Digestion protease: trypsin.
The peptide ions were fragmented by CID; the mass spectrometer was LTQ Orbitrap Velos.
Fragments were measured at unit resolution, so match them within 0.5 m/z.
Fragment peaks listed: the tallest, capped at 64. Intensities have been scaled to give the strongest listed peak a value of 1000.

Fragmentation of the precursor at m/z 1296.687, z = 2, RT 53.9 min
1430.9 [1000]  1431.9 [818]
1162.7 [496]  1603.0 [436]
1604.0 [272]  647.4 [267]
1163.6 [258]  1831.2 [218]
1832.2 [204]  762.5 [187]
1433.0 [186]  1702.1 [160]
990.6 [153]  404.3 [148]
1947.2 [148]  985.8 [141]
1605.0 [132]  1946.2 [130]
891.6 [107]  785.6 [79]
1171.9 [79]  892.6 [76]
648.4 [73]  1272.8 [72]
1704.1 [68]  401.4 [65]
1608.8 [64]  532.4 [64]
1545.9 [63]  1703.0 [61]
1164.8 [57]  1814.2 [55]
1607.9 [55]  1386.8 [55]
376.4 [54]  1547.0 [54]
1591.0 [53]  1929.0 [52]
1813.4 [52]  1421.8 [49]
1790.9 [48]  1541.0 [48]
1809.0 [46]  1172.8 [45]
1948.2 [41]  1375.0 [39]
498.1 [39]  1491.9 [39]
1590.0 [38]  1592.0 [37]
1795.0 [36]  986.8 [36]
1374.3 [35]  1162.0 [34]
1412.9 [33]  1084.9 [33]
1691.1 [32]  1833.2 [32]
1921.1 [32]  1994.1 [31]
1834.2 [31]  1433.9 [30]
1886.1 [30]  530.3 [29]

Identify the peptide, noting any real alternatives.
[+304.2054]-VQDDEVGDGTTSVTVLAAELLR
Confidence: 0.99

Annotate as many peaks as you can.
- y_3, 401.4
- y_4, 530.3
- y_7, 785.6
- y_9, 985.8
- y_10, 1084.9
- y_11, 1171.9
- y_12, 1272.8
- y_14, 1430.9
- y_15, 1545.9
- y_16, 1603.0
- y_17, 1702.1
- y_18, 1831.2
- y_19, 1946.2
- b_1, 404.3
- b_2, 532.4
- b_3, 647.4
- b_4, 762.5
- b_5, 891.6
- b_6, 990.6
- b_8, 1162.7
- b_11, 1421.8
- b_13, 1607.9
- b_16, 1921.1
- y_14-H2O, 1412.9
- y_19-NH3, 1929.0
- b_12-NH3, 1491.9
- b_13-H2O, 1590.0
- b_13-NH3, 1591.0
- b_14-H2O, 1691.1
- b_15-NH3, 1790.9
- a_1, 376.4
- b_3 isotope, 648.4
- b_5 isotope, 892.6
- y_9 isotope, 986.8
- b_8 isotope, 1163.6
- y_11 isotope, 1172.8
- y_14 isotope, 1431.9
- y_15 isotope, 1547.0
- b_13-NH3 isotope, 1592.0
- y_16 isotope, 1604.0
- b_13 isotope, 1608.8
- y_17 isotope, 1703.0
- y_18 isotope, 1832.2
- y_19 isotope, 1947.2

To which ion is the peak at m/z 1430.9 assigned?
You are looking at y_14 at m/z 1430.9, which corresponds to the last 14 residues (GTTSVTVLAAELLR), charge 1+.